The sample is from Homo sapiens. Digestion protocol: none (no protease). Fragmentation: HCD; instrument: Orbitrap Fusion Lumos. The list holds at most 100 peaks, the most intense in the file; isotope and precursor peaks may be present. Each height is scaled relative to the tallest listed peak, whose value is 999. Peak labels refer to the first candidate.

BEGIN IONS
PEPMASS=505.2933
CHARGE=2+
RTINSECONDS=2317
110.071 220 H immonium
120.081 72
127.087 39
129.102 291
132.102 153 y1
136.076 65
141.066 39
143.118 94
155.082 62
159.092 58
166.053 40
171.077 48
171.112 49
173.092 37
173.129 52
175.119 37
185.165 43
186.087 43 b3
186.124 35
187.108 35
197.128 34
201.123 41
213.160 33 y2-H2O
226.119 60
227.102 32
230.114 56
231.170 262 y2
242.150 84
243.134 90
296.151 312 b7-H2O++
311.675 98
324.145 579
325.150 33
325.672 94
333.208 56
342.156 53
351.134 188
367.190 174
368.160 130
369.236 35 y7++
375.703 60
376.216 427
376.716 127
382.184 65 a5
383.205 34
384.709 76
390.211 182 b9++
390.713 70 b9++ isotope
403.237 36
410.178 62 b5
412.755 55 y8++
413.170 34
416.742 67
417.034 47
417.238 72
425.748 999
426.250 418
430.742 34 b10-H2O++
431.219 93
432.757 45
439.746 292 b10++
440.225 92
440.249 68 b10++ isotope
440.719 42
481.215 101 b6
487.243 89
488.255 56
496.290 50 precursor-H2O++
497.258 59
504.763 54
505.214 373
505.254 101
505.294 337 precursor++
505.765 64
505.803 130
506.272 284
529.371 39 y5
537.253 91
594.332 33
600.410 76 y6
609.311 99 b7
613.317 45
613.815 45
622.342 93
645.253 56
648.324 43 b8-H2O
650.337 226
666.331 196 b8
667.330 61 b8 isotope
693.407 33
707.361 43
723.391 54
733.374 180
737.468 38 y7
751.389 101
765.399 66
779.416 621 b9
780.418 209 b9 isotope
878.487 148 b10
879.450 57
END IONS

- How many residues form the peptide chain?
  A total of 11 residues.

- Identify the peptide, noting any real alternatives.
  GGASHAKGIVL (prob. 0.99)
Probably co-isolated: HRDGALTQL, 2+, precursor 505.77. Ions: b5 537.253, b6 650.337, b7 751.389, b8 879.450